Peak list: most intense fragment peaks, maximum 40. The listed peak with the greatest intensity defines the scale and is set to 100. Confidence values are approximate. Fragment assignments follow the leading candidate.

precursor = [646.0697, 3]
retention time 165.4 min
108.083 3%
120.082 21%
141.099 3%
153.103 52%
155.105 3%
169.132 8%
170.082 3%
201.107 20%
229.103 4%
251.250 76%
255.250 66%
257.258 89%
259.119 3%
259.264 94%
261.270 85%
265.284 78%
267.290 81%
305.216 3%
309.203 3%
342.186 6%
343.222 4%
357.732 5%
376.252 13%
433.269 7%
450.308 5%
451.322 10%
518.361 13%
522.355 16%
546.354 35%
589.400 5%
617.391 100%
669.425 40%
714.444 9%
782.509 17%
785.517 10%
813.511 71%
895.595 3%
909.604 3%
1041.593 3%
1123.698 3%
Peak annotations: 120.082 is Imm-F, 305.216 is cleaved tag, 342.186 is int(PMI), 376.252 is b1, 433.269 is b2, 451.322 is y1, 518.361 is a3, 522.355 is y2, 546.354 is b3, 589.400 is a4, 617.391 is b4, 669.425 is y3, 714.444 is b5, 782.509 is y4, 785.517 is a6, 813.511 is b6, 895.595 is y5, 1041.593 is b8, 1123.698 is y7
Proposed peptide: (tmtpro)-AGLAPVPMIIFAK(tmtpro) [near certain, 99%]
Molecular formula: C80[13C]14H156N16[15N]4O20S
Precursor mass error: -0.2 ppm
Backbone bonds with an ion: 11 of 12
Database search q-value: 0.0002
From protein: Uroporphyrinogen decarboxylase (Urod, G3GYQ9)
Location: 251-263
Taxon: Cricetulus griseus
Observed mass: 1935.187 Da
Order taken from the database: P7-M8

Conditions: The sample was obtained from Cricetulus griseus. The protein sample was treated with trypsin for digestion. MS used: timsTOF Pro.